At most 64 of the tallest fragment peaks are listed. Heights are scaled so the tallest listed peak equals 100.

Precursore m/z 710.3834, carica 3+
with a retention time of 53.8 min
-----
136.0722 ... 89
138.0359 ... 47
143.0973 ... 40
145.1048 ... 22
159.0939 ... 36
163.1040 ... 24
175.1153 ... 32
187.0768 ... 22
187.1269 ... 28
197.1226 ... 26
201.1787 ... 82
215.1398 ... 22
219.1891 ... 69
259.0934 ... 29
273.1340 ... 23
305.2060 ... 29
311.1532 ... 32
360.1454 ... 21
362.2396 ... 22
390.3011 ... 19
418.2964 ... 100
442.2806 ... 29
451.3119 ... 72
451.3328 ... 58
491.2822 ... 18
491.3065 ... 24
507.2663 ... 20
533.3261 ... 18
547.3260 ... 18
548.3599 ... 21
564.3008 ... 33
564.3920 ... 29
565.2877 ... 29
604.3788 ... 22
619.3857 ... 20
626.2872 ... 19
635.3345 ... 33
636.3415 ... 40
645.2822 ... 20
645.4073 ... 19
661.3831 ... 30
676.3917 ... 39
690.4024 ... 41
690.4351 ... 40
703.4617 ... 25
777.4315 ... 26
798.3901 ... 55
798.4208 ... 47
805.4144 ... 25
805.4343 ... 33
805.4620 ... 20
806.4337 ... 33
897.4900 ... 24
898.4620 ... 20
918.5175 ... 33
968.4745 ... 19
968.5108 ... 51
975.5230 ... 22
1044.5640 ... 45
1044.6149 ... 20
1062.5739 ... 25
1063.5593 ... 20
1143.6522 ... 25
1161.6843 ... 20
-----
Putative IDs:
1) (+304.21)-IEEELGSVAVYAGANFR | 99%
Formula: C88[13C]7H149N24[15N]O30 | Error: +8.3 ppm | Backbone bonds with an ion: 11 of 16 | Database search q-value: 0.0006 | Source protein: phosphopyruvate hydratase (Ahy_A06g027922, A0A445CQ67) | Protein positions: 422-438 | Measured neutral mass: 2128.128 Da
Ions assigned:
- a(1), 390.30
- b(1), 418.30
- y(4), 507.27
- y(5), 564.30
- y(6), 635.33
- b(3), 676.39
- y(7), 798.39
- b(4), 805.43
- b(4) M+1, 806.43
- b(5), 918.52
- y(9), 968.51
- b(6), 975.52
- b(7)-H2O, 1044.56
- b(7), 1062.57
- b(8)-H2O, 1143.65

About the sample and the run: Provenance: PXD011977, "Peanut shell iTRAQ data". Organism of origin: Arachis hypogaea. Sample details: run type: fraction series; material: shell; extract: high-pH reversed-phase peptide fraction; itraq channels: mixed treatment conditions. The peptides result from digestion with trypsin. Data were collected on TripleTOF 5600.